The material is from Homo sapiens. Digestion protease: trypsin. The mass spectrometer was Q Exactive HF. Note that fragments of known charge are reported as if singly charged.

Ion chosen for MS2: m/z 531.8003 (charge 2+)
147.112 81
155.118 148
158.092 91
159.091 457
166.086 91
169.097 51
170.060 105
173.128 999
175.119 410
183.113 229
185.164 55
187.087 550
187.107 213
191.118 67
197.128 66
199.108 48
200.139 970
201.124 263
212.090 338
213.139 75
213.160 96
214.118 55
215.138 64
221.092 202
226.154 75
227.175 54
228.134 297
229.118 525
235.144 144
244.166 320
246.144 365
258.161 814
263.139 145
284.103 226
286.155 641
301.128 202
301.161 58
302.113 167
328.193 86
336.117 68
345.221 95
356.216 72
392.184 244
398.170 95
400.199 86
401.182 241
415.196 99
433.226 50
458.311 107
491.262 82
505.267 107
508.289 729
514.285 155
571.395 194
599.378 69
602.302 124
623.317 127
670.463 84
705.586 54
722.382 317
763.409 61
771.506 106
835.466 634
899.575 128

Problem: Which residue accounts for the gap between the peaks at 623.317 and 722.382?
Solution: The spacing of 99.065 matches valine (V), whose residue mass is 99.068.

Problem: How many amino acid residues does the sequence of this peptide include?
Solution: Number of residues: 9.

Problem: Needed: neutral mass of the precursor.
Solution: By the relation M = (m/z − 1.00728) × 2, M is 1061.586 Da.

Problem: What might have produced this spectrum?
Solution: NILVDYGLR (99%)

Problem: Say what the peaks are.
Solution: 175.119 is y1, 345.221 is y3, 508.289 is y4, 623.317 is y5, 722.382 is y6, 835.466 is y7, 228.134 is b2, 158.092 is y1-NH3, 328.193 is y3-NH3, 491.262 is y4-NH3, 200.139 is a2, 336.117 is int(DYG)

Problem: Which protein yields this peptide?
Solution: Acetyl-CoA carboxylase 2 (ACACB, O00763), residues 1451 to 1459.

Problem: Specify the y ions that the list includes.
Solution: y1, y3, y4, y5, y6 and y7.

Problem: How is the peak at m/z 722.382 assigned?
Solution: m/z 722.382, ion y6, the last 6 residues (VDYGLR), charge 1+.